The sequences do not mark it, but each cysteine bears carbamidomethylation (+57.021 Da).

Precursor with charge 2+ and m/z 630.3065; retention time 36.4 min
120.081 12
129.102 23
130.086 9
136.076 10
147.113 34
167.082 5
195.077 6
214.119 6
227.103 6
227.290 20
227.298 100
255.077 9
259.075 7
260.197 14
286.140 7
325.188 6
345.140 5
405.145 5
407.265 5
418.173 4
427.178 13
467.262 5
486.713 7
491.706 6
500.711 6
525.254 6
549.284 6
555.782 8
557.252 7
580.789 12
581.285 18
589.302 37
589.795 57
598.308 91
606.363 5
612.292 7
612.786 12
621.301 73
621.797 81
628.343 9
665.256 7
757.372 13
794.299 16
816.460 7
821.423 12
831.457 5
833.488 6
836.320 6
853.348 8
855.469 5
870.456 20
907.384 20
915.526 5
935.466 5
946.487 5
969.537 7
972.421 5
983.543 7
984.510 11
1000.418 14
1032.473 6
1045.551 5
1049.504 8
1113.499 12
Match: QM(ox)EQVAQFLK and a sodium ion in place of a proton (+21.982 Da), position not fixed by the fragments [90%]
Protein match: Transgelin (TAGLN, Q01995)
Annotated peaks:
120.081,F immonium
129.102,y1-H2O
130.086,y1-NH3
147.113,y1
259.075,b2-NH3
260.197,y2
407.265,y3
598.308,prec-CH4SO++
606.363,y5
621.301,prec-H2O++
621.797,prec-NH3++
816.460,y7-NH3
833.488,y7
836.320,b7-NH3
853.348,b7
972.421,a8
984.510,y8
1000.418,b8
1049.504,b9-CH4SO
1113.499,b9

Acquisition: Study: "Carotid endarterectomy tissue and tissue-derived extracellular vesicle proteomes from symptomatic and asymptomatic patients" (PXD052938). Sample species: Homo sapiens. The protease used was trypsin. Mass spectrometer Orbitrap Exploris 480, fragmentation HCD.